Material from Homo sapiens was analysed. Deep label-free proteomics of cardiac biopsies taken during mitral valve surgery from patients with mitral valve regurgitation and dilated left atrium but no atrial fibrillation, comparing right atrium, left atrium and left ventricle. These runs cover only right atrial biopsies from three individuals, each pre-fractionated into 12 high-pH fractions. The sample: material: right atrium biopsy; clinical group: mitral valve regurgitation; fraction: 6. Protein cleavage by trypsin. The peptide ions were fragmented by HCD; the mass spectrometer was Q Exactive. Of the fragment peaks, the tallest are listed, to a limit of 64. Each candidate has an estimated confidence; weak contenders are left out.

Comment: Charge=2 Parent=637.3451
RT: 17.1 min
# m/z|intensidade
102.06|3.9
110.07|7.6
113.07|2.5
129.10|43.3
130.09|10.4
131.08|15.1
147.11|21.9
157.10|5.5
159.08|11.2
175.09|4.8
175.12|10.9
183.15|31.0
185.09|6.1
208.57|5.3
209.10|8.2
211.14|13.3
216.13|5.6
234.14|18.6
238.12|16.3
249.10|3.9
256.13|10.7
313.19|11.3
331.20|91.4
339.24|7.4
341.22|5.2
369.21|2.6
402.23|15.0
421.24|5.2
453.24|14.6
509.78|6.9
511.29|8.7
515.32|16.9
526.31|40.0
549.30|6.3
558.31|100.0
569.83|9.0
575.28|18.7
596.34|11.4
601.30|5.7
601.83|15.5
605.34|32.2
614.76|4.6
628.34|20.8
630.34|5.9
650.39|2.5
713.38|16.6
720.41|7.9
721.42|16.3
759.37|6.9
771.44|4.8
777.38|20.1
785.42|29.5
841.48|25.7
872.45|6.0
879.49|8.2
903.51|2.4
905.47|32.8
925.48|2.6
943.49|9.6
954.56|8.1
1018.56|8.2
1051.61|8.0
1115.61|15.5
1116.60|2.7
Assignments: {"y10²⁺": 558.31, "y3": 331.20, "y1-H2O": 129.10, "y10-CH4SO²⁺": 526.31, "y8": 905.47, "precursor-CH4SO²⁺": 605.34, "internal PI-CO": 183.15, "y8-CH4SO": 841.48, "y1": 147.11, "precursor-H2O²⁺": 628.34, "y7": 777.38, "y2": 234.14, "y5": 515.32, "y7-CH4SO": 713.38, "b3-H2O": 238.12, "y10": 1115.61, "y11²⁺": 601.83, "a2": 131.08, "y4": 402.23, "y8²⁺": 453.24, "internal PI": 211.14, "y3-H2O": 313.19, "b2": 159.08, "b3": 256.13, "y1-NH3": 130.09, "b9": 943.49, "y11-CH4SO²⁺": 569.83, "b9-CH4SO": 879.49, "y9": 1018.56, "y9-CH4SO": 954.56, "y10-CH4SO": 1051.61, "internal PIK": 339.24, "y9²⁺": 509.78, "b7": 759.37, "y10-H2O²⁺": 549.30, "internal SP": 185.09, "b8": 872.45, "y6": 630.34, "internal PIKM[Oxidation]D": 601.30, "y2-H2O": 216.13, "internal SP-CO": 157.10, "y8-CH4SO²⁺": 421.24, "a4": 341.22, "b4": 369.21, "b9-H2O": 925.48}
Proposed sequence: ASPIKM[Oxidation]DLAPSK [0.99]
Mods: oxidation on M6; Molecular formula: C55H96N14O18S; Matched intensity: 83%; Backbone bonds with an ion: 11 of 11; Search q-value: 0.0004; Neutral mass: 1272.676 Da; Residues the ladder does not order: none